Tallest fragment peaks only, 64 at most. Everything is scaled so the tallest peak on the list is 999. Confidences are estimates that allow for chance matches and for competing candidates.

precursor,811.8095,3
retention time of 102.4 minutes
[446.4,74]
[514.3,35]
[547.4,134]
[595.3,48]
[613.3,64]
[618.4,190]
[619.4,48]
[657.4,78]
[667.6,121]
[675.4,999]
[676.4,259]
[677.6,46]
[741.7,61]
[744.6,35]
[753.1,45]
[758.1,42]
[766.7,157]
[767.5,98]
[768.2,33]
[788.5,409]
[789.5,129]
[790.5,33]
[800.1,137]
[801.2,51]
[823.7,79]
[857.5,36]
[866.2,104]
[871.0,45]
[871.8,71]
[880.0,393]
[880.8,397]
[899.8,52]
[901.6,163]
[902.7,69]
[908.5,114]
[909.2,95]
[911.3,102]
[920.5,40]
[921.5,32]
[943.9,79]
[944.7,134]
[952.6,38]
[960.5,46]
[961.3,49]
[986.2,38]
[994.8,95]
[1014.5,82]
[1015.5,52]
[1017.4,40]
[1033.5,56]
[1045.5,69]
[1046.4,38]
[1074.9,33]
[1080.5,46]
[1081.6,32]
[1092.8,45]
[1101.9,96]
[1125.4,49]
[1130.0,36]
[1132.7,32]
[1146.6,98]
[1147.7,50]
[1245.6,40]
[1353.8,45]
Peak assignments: 675.4: y7, 788.5: y8, 880.0: b16^2+, 676.4: y7 iso1, 618.4: y6, 901.6: y9, 547.4: y5, 789.5: y8 iso1, 908.5: b17^2+, 911.3: y17^2+, 1101.9: b21^2+, 994.8: b19^2+, 1014.5: y10, 823.7: b15^2+, 657.4: y7-18, 446.4: y4, 902.7: y9 iso1, 613.3: b6, 1015.5: y10 iso1, 1125.4: y21^2+, 595.3: b6-18, 619.4: y6 iso1, 960.5: y18^2+, 1080.5: b10, 1353.8: y13, 952.6: b9, 514.3: b5, 1074.9: y20^2+, 1081.6: b10 iso1
Best match: ALTDLVTTHKPEILLLGATTLGR - firm
Modifications: none
Molecular formula: C109H189N29O33
Theoretical neutral mass: 2432.4003 Da
Precursor error: +2.6 ppm
Bond coverage: 14 of 22
Observed mass: 2432.407 Da

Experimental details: Protease for the digest: trypsin. Instrument = LTQ Orbitrap; fragmentation = CID. Fragment tolerance: 0.5 m/z.